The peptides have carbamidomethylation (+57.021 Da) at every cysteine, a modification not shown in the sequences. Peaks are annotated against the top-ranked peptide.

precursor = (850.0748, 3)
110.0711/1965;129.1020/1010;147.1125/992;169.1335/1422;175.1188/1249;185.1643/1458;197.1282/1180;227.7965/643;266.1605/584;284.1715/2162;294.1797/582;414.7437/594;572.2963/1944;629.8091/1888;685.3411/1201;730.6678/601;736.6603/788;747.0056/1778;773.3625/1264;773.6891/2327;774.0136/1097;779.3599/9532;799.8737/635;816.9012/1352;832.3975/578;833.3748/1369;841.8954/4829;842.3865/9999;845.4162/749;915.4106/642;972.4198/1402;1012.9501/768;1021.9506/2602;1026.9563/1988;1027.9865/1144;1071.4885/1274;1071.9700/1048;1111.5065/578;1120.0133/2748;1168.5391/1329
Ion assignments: 147.1125 (y(1)) | 284.1715 (y(2)) | 799.8737 (y(13)^2) | 972.4198 (y(16)^2) | 1021.9506 (y(17)^2) | 1071.4885 (y(18)^2) | 1120.0133 (y(19)^2) | 747.0056 (y(19)^3) | 1168.5391 (y(20)^2) | 779.3599 (y(20)^3) | 129.1020 (y(1)-18) | 266.1605 (y(2)-18) | 1012.9501 (y(17)-18^2) | 1111.5065 (y(19)-17^2) | 185.1643 (a(2)) | 294.1797 (internal VPP) | 110.0711 (Imm-H)
Putative peptide: LVPPVVDDDEEEERQIGNTEHK
Certainty: probable
Modified residues: none; Molecular formula: C107H170N30O42; Calculated mass: 2547.2089 Da; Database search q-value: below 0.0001; From protein: Sister chromatid cohesion protein PDS5 homolog B (Pds5b, Q4VA53); Residues: 1317-1338; Protein's organism: Mus musculus; Precursor neutral mass: 2547.203 Da; Stretches of unproven order: L1-V2, E10-E20

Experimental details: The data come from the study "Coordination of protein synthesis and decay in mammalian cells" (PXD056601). Taxonomy: Mus musculus. FASP digestion (TCEP reduction, iodoacetamide alkylation, trypsin/LysC), C18 StageTip desalting; nanoLC on 50 cm C18 column, 150 min gradient, Orbitrap Exploris 480, data-dependent HCD acquisition, label-free quantification. The protease used was trypsin. These are HCD spectra acquired on Orbitrap Exploris 480.